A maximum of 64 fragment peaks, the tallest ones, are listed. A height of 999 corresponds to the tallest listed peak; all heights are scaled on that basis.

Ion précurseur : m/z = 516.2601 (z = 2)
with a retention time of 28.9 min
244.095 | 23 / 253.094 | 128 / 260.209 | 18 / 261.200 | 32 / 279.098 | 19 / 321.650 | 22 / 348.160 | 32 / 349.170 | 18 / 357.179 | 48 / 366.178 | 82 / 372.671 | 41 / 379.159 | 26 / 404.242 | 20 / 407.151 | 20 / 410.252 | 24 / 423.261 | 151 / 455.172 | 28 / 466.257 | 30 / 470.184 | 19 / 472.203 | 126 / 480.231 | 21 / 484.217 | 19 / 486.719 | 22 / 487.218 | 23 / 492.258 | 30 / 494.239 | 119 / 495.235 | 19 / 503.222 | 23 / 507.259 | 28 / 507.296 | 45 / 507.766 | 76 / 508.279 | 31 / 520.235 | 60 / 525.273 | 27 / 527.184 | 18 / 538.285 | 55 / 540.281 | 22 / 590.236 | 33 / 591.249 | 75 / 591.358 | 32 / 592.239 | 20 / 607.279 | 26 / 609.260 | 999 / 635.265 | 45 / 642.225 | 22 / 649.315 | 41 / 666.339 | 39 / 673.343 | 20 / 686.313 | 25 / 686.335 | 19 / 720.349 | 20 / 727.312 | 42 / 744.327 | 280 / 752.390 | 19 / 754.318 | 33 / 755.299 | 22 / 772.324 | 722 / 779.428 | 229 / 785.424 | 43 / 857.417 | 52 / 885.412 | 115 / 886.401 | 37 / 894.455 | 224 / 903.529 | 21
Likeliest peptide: [+42.0106]-NHISDYLK
Match probability: 80%
Other contenders: none
Observed mass: 1030.506 Da
Labelled peaks: 423.26 (y3); 538.29 (y4); 494.24 (b4); 609.26 (b5); 772.32 (b6); 885.41 (b7); 591.25 (b5-H2O); 592.24 (b5-NH3); 754.32 (b6-H2O); 755.30 (b6-NH3); 744.33 (a6); 857.42 (a7); 507.26 (precursor-H2O^2); 279.10 (int. DY)

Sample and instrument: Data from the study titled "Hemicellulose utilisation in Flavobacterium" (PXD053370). This one is from Flavobacterium sp. F52. Recorded for this sample: strain: DSM2064 (UW101); material: whole cells; medium: minimal A medium with xyloglucan. The peptides result from digestion with trypsin. Which instrument? Orbitrap Fusion.